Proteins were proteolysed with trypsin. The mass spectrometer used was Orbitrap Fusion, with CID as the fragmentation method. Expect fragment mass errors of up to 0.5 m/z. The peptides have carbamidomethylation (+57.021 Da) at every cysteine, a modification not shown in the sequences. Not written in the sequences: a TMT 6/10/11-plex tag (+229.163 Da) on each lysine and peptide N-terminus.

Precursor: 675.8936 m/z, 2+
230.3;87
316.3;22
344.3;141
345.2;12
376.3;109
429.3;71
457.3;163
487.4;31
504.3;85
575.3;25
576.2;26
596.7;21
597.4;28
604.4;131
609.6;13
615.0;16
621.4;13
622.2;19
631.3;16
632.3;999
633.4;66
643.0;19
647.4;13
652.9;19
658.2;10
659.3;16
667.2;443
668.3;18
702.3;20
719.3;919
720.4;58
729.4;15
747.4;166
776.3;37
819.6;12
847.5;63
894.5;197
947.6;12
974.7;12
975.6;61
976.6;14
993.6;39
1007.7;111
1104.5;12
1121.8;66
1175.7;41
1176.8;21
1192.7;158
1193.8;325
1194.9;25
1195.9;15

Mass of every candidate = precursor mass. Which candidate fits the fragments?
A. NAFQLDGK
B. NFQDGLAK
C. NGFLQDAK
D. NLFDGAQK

Option D: NLFDGAQK.

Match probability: 0.99
Peaks accounted for: 316.3 a1 | 344.3 b1 | 376.3 y1 | 429.3 a2 | 457.3 b2 | 487.4 y2-NH3 | 504.3 y2 | 575.3 y3 | 576.2 a3 | 604.4 b3 | 632.3 y4 | 633.4 y4 isotope | 667.2 p-H2O 2+ | 719.3 b4 | 720.4 b4 isotope | 747.4 y5 | 776.3 b5 | 847.5 b6 | 894.5 y6 | 975.6 b7 | 976.6 b7 isotope | 1007.7 y7